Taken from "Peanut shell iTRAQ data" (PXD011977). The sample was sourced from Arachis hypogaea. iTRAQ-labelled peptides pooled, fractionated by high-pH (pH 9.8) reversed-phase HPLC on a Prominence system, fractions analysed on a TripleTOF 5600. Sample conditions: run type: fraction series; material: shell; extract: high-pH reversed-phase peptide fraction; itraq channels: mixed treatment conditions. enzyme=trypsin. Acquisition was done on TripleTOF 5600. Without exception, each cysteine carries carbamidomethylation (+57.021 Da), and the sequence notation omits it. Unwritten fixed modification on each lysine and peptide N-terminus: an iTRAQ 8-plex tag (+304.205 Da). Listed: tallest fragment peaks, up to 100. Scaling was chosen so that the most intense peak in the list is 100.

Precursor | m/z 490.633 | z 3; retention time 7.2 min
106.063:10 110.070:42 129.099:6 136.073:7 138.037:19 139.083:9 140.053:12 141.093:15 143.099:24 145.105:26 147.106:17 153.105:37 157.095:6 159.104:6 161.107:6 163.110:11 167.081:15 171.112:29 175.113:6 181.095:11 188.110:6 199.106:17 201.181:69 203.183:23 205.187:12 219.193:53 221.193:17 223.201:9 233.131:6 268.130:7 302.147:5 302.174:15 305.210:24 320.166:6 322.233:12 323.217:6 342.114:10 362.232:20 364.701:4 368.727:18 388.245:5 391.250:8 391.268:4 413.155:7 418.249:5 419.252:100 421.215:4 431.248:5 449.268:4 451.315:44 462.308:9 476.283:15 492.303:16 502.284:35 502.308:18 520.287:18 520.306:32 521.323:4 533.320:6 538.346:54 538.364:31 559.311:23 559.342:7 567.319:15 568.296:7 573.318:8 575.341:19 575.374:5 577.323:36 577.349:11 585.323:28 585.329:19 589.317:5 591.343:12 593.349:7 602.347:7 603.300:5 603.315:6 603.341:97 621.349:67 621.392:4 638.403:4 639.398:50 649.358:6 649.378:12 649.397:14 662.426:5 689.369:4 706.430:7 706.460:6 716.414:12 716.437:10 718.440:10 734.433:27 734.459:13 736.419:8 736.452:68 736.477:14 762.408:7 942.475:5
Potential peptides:
1) NTTLPTSK (99%)
Modifications: only the fixed ones
Chemical formula: C50[13C]14H112N16[15N]2O20
Calculated mass: 1468.8711 Da
Explained intensity: 38%
Bond coverage: 7 of 7
Precursor neutral mass: 1468.877 Da
Assigned peaks: 451.315 [y1]; 538.346 [y2]; 639.398 [y3]; 736.452 [y4]; 368.727 [y4++]; 419.252 [b1]; 520.306 [b2]; 621.349 [b3]; 734.433 [b4]; 521.323 [y2-NH3]; 621.392 [y3-H2O]; 718.440 [y4-H2O]; 502.284 [b2-H2O]; 603.341 [b3-H2O]; 716.414 [b4-H2O]; 391.268 [a1]; 492.303 [a2]; 593.349 [a3]; 305.210 [cleaved tag]